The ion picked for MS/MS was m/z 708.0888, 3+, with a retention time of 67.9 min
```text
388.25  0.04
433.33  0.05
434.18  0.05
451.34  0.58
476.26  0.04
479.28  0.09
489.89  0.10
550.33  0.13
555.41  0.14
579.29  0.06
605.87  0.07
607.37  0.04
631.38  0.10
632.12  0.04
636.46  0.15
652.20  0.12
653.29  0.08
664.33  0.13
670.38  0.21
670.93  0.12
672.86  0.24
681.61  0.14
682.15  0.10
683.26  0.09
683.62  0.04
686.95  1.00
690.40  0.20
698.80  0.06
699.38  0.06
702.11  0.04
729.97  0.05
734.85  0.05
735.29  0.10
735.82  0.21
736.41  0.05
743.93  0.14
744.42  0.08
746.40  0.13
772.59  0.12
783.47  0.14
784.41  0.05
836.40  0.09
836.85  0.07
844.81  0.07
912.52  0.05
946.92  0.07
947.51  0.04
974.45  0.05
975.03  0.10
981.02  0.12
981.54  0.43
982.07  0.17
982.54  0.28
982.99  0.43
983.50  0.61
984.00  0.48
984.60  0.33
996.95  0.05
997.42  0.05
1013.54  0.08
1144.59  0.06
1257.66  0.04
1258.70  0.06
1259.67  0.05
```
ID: [+304.2071]-K[+304.2071]QIMTEFGQK[+304.2071] [0.99]
Modifications: a TMTpro tag on the N-terminus, a TMTpro tag on K1 and a TMTpro tag on K10
Mass error: +0.4 ppm
Bond coverage: 8 of 9
Protein's organism: Streptomyces formicae
Precursor neutral mass: 2121.245 Da
Residues whose order the peaks leave open: K1-Q2
Matched peaks: 451.34 = y1; 579.29 = y2; 636.46 = y3; 783.47 = y4; 912.52 = y5; 1013.54 = y6; 1144.59 = y7; 1257.66 = y8; 489.89 = b3^2; 555.41 = b4^2; 605.87 = b5^2; 670.38 = b6^2; 743.93 = b7^2; 772.59 = b8^2; 836.40 = b9^2; 784.41 = y4+i

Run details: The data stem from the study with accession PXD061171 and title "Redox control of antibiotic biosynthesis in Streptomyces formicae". Sampled organism(s): Streptomyces formicae. Conditions of this sample: material: whole-cell biomass; medium: SFM agar; time: 5 days growth. Proteins were subjected to digestion with trypsin. The measurements used Orbitrap Eclipse as the mass spectrometer and CID for fragmentation. Fragment masses are of low resolution, good to about 0.5 m/z.